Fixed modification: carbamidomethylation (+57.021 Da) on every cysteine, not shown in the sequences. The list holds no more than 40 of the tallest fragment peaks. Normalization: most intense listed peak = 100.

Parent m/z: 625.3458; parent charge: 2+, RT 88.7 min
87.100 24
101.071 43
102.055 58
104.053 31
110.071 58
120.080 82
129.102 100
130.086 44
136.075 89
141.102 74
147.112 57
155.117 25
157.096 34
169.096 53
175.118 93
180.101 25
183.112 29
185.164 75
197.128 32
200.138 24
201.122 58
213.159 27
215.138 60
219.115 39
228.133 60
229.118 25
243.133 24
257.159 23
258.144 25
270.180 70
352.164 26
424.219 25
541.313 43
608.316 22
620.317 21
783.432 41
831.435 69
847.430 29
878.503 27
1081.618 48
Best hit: SGVQYILNVTR
P(correct): 60%
Not ruled out: TLNKQKENFK (prob. 5%)
Another sequence also explains some of the peaks.
Measured neutral mass: 1248.677 Da
Explained peaks (first sequence): y1 175.118 | y7 878.503 | Q immonium 101.071 | Y immonium 136.075

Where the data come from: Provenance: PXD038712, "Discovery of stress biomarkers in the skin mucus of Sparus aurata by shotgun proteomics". In terms of species, the sample is from Sparus aurata. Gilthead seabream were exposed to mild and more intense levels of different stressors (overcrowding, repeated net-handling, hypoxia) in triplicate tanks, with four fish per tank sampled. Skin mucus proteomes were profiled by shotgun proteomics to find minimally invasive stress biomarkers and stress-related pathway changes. Recorded for this sample: material: skin mucus; treatment: hypoxia. enzyme=trypsin. Mass spectrometer: Q Exactive.